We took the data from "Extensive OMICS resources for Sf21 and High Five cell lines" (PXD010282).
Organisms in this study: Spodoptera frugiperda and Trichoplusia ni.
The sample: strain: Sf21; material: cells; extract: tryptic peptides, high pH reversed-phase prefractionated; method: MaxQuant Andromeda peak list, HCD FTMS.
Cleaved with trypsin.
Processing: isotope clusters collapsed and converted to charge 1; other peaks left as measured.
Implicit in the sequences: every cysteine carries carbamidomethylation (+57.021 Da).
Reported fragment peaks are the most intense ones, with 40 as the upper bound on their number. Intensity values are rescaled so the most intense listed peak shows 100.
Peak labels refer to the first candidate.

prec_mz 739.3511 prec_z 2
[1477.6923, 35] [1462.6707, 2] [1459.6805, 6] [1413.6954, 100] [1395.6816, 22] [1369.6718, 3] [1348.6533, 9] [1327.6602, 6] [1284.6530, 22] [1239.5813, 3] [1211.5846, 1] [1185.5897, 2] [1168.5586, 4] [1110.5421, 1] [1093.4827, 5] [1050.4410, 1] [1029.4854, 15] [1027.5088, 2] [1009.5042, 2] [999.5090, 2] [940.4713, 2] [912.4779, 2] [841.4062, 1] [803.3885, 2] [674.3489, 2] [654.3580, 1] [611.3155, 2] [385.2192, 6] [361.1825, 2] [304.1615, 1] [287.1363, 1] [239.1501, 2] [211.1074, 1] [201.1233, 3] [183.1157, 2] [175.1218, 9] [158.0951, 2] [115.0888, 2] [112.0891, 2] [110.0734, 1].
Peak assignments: 1477.6923: precursor, 1284.6530: y11-CH4SO, 1029.4854: y9-CH4SO, 175.1218: y1, 1348.6533: y11, 385.2192: b3, 1093.4827: y9, 201.1233: a2, 1239.5813: b11-CH4SO, 940.4713: b8, 803.3885: y7-CH4SO, 912.4779: a8, 611.3155: b5, 674.3489: y6-CH4SO, 1027.5088: b9, 158.0951: y1-NH3, 999.5090: a9, 1185.5897: y10-CH4SO, 1009.5042: b9-H2O, 304.1615: y2, 211.1074: b2-H2O, 1110.5421: b10-CH4SO, 287.1363: y2-NH3, 841.4062: b7
Plausible peptides: {"EVRPEETVSM[+15.9949]ER": "firm, 99%"}
Molecular formula: C59H100N18O24S
Precursor mass error: -0.1 ppm
Backbone bonds with an ion: 8 of 11
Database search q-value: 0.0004
Measured neutral mass: 1476.688 Da
Residues whose order the peaks leave open: V2-R3, P4-E5, E6-T7